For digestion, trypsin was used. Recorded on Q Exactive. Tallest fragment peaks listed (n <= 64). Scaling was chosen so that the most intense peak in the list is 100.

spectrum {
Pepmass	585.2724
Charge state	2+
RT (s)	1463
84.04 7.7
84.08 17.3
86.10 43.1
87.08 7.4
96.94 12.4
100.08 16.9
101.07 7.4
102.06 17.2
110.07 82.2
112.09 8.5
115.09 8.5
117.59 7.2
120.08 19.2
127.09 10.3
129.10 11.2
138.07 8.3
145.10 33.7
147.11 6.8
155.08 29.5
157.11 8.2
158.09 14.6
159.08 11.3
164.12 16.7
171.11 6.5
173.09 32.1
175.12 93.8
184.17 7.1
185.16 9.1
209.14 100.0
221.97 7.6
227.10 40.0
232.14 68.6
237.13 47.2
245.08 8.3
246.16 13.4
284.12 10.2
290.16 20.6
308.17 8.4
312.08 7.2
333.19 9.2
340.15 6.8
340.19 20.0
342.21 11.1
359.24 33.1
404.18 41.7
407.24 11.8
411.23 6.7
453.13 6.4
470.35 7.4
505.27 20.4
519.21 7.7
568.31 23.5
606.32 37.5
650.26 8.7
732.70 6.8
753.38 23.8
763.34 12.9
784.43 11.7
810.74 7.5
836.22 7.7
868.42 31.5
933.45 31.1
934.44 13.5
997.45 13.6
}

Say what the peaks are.
175.12: y1
246.16: y2
333.19: y3
505.27: y5
606.32: y6
753.38: y7
868.42: y8
997.45: y9
173.09: b2
157.11: y1-H2O
158.09: y1-NH3
155.08: b2-H2O
284.12: b3-H2O
145.10: a2
84.04: imm. E-H2O
102.06: imm. E
112.09: imm. R-NH3
120.08: imm. F

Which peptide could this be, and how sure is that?
ATEDFTTASAR (very high)

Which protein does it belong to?
Putative Zn-dependent peptidase, M16 family (NITMOv2_4177, A0A0K2GIW3), residues 123 to 133.

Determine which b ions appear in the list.
b2.